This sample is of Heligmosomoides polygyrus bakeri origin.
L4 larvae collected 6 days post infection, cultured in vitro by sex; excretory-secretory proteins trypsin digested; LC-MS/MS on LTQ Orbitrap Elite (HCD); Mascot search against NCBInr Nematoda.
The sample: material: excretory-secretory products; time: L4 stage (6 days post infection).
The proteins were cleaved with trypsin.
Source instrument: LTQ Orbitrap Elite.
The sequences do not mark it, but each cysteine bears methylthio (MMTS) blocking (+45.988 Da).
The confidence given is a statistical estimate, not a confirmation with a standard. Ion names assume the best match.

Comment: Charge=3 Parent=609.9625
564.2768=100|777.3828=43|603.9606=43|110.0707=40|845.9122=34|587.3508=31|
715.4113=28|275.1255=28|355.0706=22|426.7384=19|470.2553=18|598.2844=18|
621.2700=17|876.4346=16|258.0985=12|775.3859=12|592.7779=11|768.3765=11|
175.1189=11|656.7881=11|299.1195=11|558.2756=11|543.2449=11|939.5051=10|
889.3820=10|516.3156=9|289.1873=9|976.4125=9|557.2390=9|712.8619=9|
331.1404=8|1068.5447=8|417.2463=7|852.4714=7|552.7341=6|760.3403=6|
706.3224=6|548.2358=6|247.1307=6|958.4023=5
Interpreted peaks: y1 175.1189, y3 417.2463, y4 516.3156, y5 587.3508, y6 715.4113, y7 852.4714, y7(2+) 426.7384, y8 939.5051, y8(2+) 470.2553, y9 1068.5447, y12(2+) 712.8619, y13(2+) 777.3828, y14(2+) 845.9122, y14(3+) 564.2768, b2 275.1255, b5(2+) 331.1404, b6 760.3403, b7 889.3820, b8 976.4125, b9(2+) 557.2390, b10(2+) 621.2700, b11(2+) 656.7881, b12(2+) 706.3224, y13-18(2+) 768.3765, b8-18 958.4023, b9-18(2+) 548.2358, a2 247.1307, precursor-18(3+) 603.9606, immonium H 110.0707
Rank 1: HHEEQVESHQAVLER
Chance of being right: 99%
Alternative assignments: n/a
Mods: none
Calculated monoisotopic mass: 1826.8660 Da
Error: -0.2 ppm
Protein match: ATPase inhibitor, mitochondrial (HPBE_LOCUS6337, A0A183FHQ9)
Neutral mass: 1826.866 Da
Residues whose order the peaks leave open: E4-Q5, L13-E14